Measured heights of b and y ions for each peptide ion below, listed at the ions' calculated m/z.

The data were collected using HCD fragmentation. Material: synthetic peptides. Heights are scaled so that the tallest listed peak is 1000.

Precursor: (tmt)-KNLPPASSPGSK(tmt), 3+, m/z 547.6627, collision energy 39
293.200 = 20 "b3^2",
309.195 = 350 "y4^2",
341.726 = 50 "b4^2",
352.711 = 20 "y5^2",
376.276 = 230 "y1",
390.252 = 30 "b5^2",
425.771 = 30 "b6^2",
463.308 = 120 "y2",
472.308 = 680 "b2",
480.272 = 80 "y8^2",
512.803 = 20 "b8^2",
520.329 = 360 "y3",
528.798 = 560 "y9^2",
585.392 = 1000 "b3",
617.382 = 1000 "y4",
704.414 = 160 "y5",
791.446 = 160 "y6",
850.535 = 20 "b6",
862.483 = 100 "y7",
959.536 = 200 "y8",
1024.599 = 30 "b8"

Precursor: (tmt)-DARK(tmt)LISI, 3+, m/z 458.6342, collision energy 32
132.102 = 30 "y1",
219.134 = 100 "y2",
286.671 = 20 "b3^2",
345.197 = 580 "b1",
416.234 = 10 "b2",
515.353 = 1000 "y7^2",
578.384 = 10 "b6^2"

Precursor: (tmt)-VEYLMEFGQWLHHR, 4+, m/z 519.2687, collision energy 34
175.119 = 170 "y1",
225.122 = 10 "y3^2",
281.664 = 20 "y4^2",
312.178 = 270 "y2",
329.239 = 50 "b1",
360.854 = 10 "y8^3",
374.704 = 80 "y5^2",
438.733 = 20 "y6^2",
447.549 = 20 "y10^3",
449.237 = 320 "y3",
458.281 = 490 "b2",
467.244 = 330 "y7^2",
485.243 = 10 "y11^3",
540.778 = 550 "y8^2",
562.321 = 180 "y4",
605.299 = 400 "y9^2",
621.345 = 1000 "b3",
670.819 = 390 "y10^2",
727.362 = 20 "y11^2",
734.429 = 700 "b4",
748.400 = 190 "y5",
865.469 = 100 "b5",
876.459 = 20 "y6",
933.480 = 100 "y7",
994.512 = 40 "b6",
1080.549 = 40 "y8"

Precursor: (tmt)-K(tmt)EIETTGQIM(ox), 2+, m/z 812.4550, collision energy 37
166.053 = 450 "y1",
279.137 = 280 "y2",
530.326 = 310 "b5^2",
580.850 = 330 "b6^2",
587.428 = 160 "b1",
609.361 = 570 "b7^2",
673.390 = 1000 "b8^2",
716.471 = 310 "b2",
729.932 = 70 "b9^2",
829.555 = 170 "b3",
958.597 = 360 "b4",
1059.645 = 180 "b5",
1160.693 = 130 "b6",
1217.714 = 250 "b7",
1345.773 = 220 "b8"

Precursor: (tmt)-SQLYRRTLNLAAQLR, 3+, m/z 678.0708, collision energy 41
175.119 = 1000 "y1",
288.203 = 150 "y2",
317.202 = 90 "b1",
416.262 = 30 "y3",
439.258 = 40 "b5^2",
445.261 = 250 "b2",
487.299 = 130 "y4",
517.309 = 30 "b6^2",
558.345 = 360 "b3",
578.352 = 60 "y10^2",
624.375 = 40 "b8^2",
671.420 = 110 "y6",
681.396 = 80 "b9^2",
721.408 = 140 "b4",
737.938 = 60 "b10^2",
773.457 = 80 "b11^2",
785.463 = 120 "y7",
808.975 = 100 "b12^2",
873.005 = 60 "b13^2",
877.509 = 40 "b5",
898.547 = 90 "y8",
929.547 = 170 "b14^2",
999.595 = 130 "y9"

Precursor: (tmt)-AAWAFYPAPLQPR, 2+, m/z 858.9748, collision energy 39
175.119 = 90 "y1",
272.172 = 310 "y2",
301.207 = 800 "b1",
372.244 = 1000 "b2",
400.230 = 60 "y3",
513.314 = 20 "y4",
558.324 = 530 "b3",
610.367 = 160 "y5",
629.361 = 620 "b4",
681.404 = 50 "y6",
776.429 = 530 "b5",
778.457 = 530 "y7",
939.493 = 330 "b6",
941.520 = 200 "y8",
1036.545 = 20 "b7",
1088.589 = 190 "y9",
1107.583 = 100 "b8",
1159.626 = 230 "y10",
1317.719 = 10 "b10",
1345.705 = 140 "y11",
1416.742 = 120 "y12"

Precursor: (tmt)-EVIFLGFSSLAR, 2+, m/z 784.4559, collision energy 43
175.119 = 530 "y1",
246.156 = 80 "y2",
359.213 = 1000 "b1",
446.272 = 60 "y4",
458.281 = 710 "b2",
533.304 = 90 "y5",
571.365 = 580 "b3",
680.373 = 40 "y6",
718.434 = 470 "b4",
737.394 = 150 "y7",
831.518 = 180 "b5",
850.478 = 110 "y8",
888.539 = 300 "b6",
997.547 = 190 "y9",
1035.608 = 30 "b7",
1110.631 = 140 "y10",
1122.640 = 20 "b8",
1209.699 = 150 "y11",
1393.793 = 40 "b11"